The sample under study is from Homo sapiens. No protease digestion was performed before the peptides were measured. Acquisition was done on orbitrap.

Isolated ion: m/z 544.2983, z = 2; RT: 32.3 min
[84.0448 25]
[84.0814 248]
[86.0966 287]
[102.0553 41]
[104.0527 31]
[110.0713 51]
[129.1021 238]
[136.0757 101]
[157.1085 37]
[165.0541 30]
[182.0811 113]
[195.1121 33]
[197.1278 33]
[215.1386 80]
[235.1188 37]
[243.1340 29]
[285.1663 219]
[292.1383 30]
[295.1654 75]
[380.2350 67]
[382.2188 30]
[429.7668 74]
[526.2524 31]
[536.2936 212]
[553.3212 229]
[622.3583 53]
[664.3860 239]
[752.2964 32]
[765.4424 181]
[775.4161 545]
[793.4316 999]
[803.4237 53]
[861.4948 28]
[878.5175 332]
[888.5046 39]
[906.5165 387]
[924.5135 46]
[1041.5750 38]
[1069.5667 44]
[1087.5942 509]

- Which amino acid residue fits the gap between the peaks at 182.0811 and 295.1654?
  The gap comes to 113.0843. The residue that fits is leucine or isoleucine (L/I), residue mass 113.0841.

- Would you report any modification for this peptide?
  The answer is no.

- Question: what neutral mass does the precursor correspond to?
  1086.582 Da. Working: subtract the proton mass 1.00728 from the m/z, then multiply by 2.

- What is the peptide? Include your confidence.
  RQPPGKEIY - 99%

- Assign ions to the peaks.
  84.04 → immonium E-H2O
84.08 → immonium K-NH3
86.10 → immonium L/I
102.06 → immonium E
136.08 → immonium Y
182.08 → y1
195.11 → int. PP
215.14 → int. EI-CO
243.13 → int. EI
285.17 → b2
295.17 → y2
382.22 → b3
536.29 → b5
622.36 → int. PPGKEI
664.39 → b6
775.42 → b7-H2O
793.43 → b7
803.42 → y7
878.52 → a8
888.50 → b8-H2O
906.52 → b8
1087.59 → precursor